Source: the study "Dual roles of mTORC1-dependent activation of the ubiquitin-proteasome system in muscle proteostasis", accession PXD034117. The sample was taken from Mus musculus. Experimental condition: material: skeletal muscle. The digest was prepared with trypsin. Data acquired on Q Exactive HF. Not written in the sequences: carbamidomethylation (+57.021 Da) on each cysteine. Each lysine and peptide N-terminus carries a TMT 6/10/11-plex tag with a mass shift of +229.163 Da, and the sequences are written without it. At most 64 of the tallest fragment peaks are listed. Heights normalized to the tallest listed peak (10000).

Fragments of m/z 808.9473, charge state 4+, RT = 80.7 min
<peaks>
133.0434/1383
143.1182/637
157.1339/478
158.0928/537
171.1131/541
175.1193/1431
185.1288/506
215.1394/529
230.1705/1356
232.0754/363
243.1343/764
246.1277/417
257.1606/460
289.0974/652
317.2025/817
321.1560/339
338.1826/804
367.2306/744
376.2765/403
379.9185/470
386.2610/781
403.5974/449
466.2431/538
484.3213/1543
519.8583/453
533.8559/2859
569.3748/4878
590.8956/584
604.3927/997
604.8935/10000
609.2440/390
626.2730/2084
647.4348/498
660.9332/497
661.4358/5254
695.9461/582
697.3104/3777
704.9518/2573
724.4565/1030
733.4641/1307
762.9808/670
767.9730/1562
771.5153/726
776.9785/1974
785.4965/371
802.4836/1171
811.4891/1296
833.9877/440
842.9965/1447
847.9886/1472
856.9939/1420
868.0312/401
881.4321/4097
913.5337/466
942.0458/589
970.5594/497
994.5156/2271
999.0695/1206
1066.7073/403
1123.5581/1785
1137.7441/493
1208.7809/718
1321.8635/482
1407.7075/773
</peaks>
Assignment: SPKPVVAAISGSCLGGGLELAIACQYR (0.99)
Chemical formula: C136[13C]8H240N36[15N]2O41S2
Mass error: +2.7 ppm
Explained intensity: 86%
Bonds covered: 23 of 26
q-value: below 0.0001
Protein: Trifunctional enzyme subunit alpha, mitochondrial (Hadha, Q8BMS1)
Protein's organism: Mus musculus
Peaks accounted for:
imm(C(cam))	133.0434
int(VA-CO)	143.1182
int(AI-CO)	157.1339
y1-NH3	158.0928
int(VA)	171.1131
y1	175.1193
int(AI)	185.1288
int(LE-CO)	215.1394
tag ion	230.1705
int(AC)	232.0754
int(LE)	243.1343
int(CQ)	289.0974
b1	317.2025
y2-NH3	321.1560
y2	338.1826
b3++	386.2610
y3	466.2431
b5++	484.3213
b6++	533.8559
b7++	569.3748
b8++	604.8935
y4-NH3	609.2440
y4	626.2730
b9++	661.4358
b10-H2O++	695.9461
y5	697.3104
b10++	704.9518
b11-H2O++	724.4565
b11++	733.4641
b12-H2O++	767.9730
b3	771.5153
b12++	776.9785
b13-H2O++	847.9886
b13++	856.9939
y7	881.4321
b14++	913.5337
b15++	942.0458
b16++	970.5594
y8	994.5156
b17++	999.0695
b6	1066.7073
y9	1123.5581
b7	1137.7441
b8	1208.7809
b9	1321.8635
y13	1407.7075